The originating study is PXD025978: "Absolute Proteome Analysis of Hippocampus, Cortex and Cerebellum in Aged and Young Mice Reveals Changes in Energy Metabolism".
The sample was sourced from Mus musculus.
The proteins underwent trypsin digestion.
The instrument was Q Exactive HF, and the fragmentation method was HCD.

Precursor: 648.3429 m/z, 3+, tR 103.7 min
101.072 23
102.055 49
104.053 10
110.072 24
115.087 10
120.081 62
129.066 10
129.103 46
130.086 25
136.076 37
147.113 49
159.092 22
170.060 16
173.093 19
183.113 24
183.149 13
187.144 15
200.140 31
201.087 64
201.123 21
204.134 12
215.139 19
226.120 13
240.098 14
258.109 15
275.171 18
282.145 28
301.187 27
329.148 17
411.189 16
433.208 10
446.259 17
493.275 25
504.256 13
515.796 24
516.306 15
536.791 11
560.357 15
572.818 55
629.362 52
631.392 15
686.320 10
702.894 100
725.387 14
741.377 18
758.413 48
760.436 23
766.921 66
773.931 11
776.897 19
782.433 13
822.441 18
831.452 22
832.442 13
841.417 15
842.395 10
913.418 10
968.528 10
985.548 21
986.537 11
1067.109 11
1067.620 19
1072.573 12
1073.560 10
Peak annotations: 101.072 -> imm Q, 102.055 -> imm E, 104.053 -> imm M, 120.081 -> imm F, 129.066 -> int(AG), 129.103 -> y1-H2O, 130.086 -> y1-NH3, 147.113 -> y1, 173.093 -> int(AE-CO), 183.113 -> a2, 200.140 -> y2-H2O, 201.087 -> int(AE), 201.123 -> y2-NH3, 240.098 -> int(EQ-H2O), 258.109 -> int(EQ), 275.171 -> y3, 282.145 -> b3, 329.148 -> int(AEQ), 411.189 -> b4, 515.796 -> y11(2+), 516.306 -> y6, 572.818 -> y12(2+), 629.362 -> y13(2+), 686.320 -> b6, 702.894 -> y14(2+), 758.413 -> y15-NH3(2+), 766.921 -> y15(2+), 822.441 -> y16-H2O(2+), 831.452 -> y16(2+)
Best candidate: (pyro)-QVAEQFLNMRGGLGLAGAK
Confidence: firm
Modified residues: cyclisation to pyroglutamate on the N-terminus; Chemical formula: C85H139N25O25S; Calculated mass: 1942.0095 Da; Error: -1.3 ppm; Share of listed intensity explained: 63%; Backbone bonds with an ion: 9 of 18; Species: Mus musculus; Measured neutral mass: 1942.007 Da; Order not shown by the fragments: Q1-A3, M9-L13, G14-A16, G17-A18